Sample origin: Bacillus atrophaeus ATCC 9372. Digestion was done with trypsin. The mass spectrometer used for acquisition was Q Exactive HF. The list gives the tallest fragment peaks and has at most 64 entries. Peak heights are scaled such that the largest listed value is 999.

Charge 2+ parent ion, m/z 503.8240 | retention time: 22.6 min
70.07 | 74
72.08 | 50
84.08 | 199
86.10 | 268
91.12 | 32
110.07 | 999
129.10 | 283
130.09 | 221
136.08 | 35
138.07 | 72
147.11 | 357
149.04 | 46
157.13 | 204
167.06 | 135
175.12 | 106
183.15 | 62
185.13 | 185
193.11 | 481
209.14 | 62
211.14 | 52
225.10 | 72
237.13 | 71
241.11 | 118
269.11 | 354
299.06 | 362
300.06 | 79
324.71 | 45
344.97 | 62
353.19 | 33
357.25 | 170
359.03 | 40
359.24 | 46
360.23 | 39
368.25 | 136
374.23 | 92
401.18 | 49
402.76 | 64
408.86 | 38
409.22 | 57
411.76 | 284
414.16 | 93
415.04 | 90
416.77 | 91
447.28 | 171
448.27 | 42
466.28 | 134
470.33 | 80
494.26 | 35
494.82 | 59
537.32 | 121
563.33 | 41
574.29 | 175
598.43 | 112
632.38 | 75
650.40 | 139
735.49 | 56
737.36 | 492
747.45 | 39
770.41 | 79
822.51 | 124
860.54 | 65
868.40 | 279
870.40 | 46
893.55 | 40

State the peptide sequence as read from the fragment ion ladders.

The precursor sits at m/z 503.8240 with charge 2+, so the neutral mass is 1005.633 Da.

The y-ion series, read from the C-terminus, with a start of 19.018 (water plus a proton):
y1 147.11: +128.09 = K
y3 357.25: +210.14 = maybe L/I + P; order not shown
y4 470.33: +113.08 = L/I
y5 598.43: +128.10 = K
y6 735.49: +137.06 = H
y7 822.51: +87.02 = S
y8 893.55: +71.04 = A
What is left from the last y ion to MH+: 113.09 = L/I

Reading from the N-terminal end, the b series starts at a proton (1.007):
b2 185.13: +184.12 = maybe A + L/I; order not shown
b4 409.22: +224.09 = maybe H + S; order not shown
b5 537.32: +128.10 = K
b6 650.40: +113.08 = L/I
b7 747.45: +97.05 = P
b8 860.54: +113.09 = L/I
Subtract the last b ion from the whole peptide (MH+, less water): 128.09 = K

The peptide in the match is LASHKLPIK, at 1005.634 Da by calculation. The masses do not tell L from I, so that choice is not read from the ladders.

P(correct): 99%
Explained peaks: imm P (70.07); imm K-NH3 (84.08); imm L/I (86.10); imm H (110.07); y1-H2O (129.10); y1-NH3 (130.09); y1 (147.11); a2 (157.13); internal-LP-CO (183.15); b2 (185.13); internal-LP (211.14); internal-SH (225.10); y3 (357.25); y6++ (368.25); b7++ (374.23); y7-H2O++ (402.76); b4 (409.22); y7++ (411.76); y8++ (447.28); internal-SHKL (466.28); y4 (470.33); precursor-H2O++ (494.82); b5 (537.32); y5 (598.43); b6-H2O (632.38); b6 (650.40); y6 (735.49); b7 (747.45); y7 (822.51); b8 (860.54); y8 (893.55)